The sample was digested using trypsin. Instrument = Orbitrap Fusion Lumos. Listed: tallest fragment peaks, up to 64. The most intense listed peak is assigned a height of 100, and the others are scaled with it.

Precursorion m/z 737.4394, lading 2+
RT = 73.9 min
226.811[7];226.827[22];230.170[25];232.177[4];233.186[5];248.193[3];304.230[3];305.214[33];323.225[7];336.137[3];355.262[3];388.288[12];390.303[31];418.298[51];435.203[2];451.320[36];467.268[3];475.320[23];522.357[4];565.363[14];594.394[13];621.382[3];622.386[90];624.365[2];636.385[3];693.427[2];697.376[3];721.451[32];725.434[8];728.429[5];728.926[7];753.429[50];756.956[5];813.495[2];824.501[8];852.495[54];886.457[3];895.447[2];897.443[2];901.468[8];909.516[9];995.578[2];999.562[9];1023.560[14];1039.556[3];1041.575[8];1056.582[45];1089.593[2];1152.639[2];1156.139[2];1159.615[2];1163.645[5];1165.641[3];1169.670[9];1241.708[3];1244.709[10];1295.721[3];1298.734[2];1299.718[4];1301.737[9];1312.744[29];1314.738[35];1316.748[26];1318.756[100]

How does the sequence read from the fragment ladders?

Converting the precursor at m/z 737.4394 (2+) to neutral mass gives 1472.864 Da.

We read the y series from the C-terminus, starting from water plus a proton (19.018):
y1 451.320: +432.302 = K(+304.21)
y2 565.363: +114.043 = N
y? 721.451: +156.088 = perhaps R, or G + V (order unknown)
y? 999.562: +278.111 = perhaps F + M (order unknown)
y? 1056.582: +57.020 = G
Intact peptide (MH+) less the final y ion: 417.29 = L/I with the terminal +304.21

Here is the b series, read from the N-terminus and starting from a proton (1.007):
b1 418.298: +417.291 = L/I with the terminal +304.21
b2 475.320: +57.022 = G
b3 622.386: +147.066 = F
b4 753.429: +131.043 = M
b5 852.495: +99.066 = V
b6 909.516: +57.021 = G
b7 1023.560: +114.044 = N
Last b -> MH+ - H2O (whole peptide): 432.30 = K(+304.21)

The matched peptide reads [+304.2071]-IGFMVGNK[+304.2071] and has a calculated mass of 1472.867 Da. The steps do not tell L from I, so the letters chosen there are not shown by the ladders.

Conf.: confident
Interpreted peaks:
451.320  y(1)
565.363  y(2)
721.451  y(4)
999.562  y(6)
1056.582  y(7)
418.298  b(1)
475.320  b(2)
622.386  b(3)
753.429  b(4)
852.495  b(5)
909.516  b(6)
1023.560  b(7)
1039.556  y(7)-NH3
390.303  a(1)
594.394  a(3)
725.434  a(4)
824.501  a(5)
728.429  precursor-H2O 2+
728.926  precursor-NH3 2+
336.137  int GFM
435.203  int GFMV
305.214  intact tag